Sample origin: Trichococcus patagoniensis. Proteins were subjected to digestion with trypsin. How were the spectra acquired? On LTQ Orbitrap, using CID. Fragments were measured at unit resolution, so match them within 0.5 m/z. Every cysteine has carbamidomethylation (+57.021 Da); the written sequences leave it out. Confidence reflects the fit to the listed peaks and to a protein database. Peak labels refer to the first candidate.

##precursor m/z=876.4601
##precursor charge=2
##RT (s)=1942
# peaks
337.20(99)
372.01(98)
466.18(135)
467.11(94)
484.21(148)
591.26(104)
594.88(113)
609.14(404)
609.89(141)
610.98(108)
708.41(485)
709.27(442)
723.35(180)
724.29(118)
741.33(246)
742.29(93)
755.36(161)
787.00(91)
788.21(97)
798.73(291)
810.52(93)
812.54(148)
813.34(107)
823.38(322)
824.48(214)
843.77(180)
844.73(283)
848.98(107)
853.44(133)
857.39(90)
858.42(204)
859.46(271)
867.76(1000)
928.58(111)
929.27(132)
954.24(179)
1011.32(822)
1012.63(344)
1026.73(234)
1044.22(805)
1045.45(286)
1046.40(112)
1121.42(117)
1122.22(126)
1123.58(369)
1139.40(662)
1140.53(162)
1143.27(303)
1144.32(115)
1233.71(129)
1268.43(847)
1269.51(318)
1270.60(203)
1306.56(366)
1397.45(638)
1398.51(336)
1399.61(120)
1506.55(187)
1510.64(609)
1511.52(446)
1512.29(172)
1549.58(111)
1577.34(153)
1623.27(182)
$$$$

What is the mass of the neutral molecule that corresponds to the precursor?
Evaluating 2 × (m/z − 1.00728) gives 1750.906 Da.

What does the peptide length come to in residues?
It has 15 residues.

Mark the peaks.
609.14 is y5, 708.41 is y6, 823.38 is y7, 954.24 is y8, 1011.32 is y9, 1139.40 is y10, 1268.43 is y11, 1397.45 is y12, 1510.64 is y13, 812.54 is y14^2+, 484.21 is b4, 741.33 is b6, 929.27 is b8, 1044.22 is b9, 1143.27 is b10, 1306.56 is b11, 1506.55 is b13, 591.26 is y5-18, 1121.42 is y10-18, 337.20 is b3-18, 466.18 is b4-18, 723.35 is b6-18, 867.76 is prec-18^2+, 742.29 is b6 isotope, 824.48 is y7 isotope, 1140.53 is y10 isotope, 1144.32 is b10 isotope, 1269.51 is y11 isotope, 1398.51 is y12 isotope, 1511.52 is y13 isotope

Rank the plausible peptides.
- KILEEQGMDVYSLAR [99%]

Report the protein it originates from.
Xanthine phosphoribosyltransferase (xpt, A0A2T5IRA1), residues 163 to 177.

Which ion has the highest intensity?
The peak at m/z 867.76 is assigned to prec-18^2+, which represents the whole peptide after loss of water.

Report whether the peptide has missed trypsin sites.
Number missed: 1, directly after K1.

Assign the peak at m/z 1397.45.
Assignment for m/z 1397.45: y12, i.e. the last 12 residues (EEQGMDVYSLAR), charge 1+.